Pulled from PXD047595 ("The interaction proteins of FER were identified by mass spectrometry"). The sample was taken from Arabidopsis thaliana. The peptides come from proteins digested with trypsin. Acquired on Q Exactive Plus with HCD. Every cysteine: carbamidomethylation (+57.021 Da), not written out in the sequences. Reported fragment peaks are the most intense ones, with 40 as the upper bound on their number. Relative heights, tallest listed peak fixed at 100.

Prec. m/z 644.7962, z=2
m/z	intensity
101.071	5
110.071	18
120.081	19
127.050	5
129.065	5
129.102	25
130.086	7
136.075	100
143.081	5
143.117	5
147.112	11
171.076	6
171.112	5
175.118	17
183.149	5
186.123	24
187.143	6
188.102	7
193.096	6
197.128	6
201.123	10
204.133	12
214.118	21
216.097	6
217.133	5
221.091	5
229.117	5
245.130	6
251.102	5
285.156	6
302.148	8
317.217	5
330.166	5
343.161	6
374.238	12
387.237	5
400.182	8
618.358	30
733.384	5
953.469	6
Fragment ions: immonium F (120.08), y1-H2O (129.10), y1-NH3 (130.09), immonium Y (136.08), int(GL-CO) (143.12), y1 (147.11), int(GL) (171.11), y2-H2O (186.12), int(YG-CO) (193.10), y2 (204.13), int(PF-CO) (217.13), int(YG) (221.09), int(PF) (245.13), int(PFG) (302.15), y3 (317.22), y4 (374.24), y6 (618.36), y7 (733.38), y9 (953.47)
Call: GDYGYDPFGLGK
Confidence in the match: very high
Next best: -
Modified residues: none
Elemental formula: C60H81N13O19
Theoretical neutral mass: 1287.5772 Da
Precursor mass error: +0.5 ppm
Backbone bonds with an ion: 7 of 11
Measured neutral mass: 1287.578 Da
Cleavage: one end was not made by the enzyme
Stretches of unproven order: G1-Y3, G4-Y5, P7-F8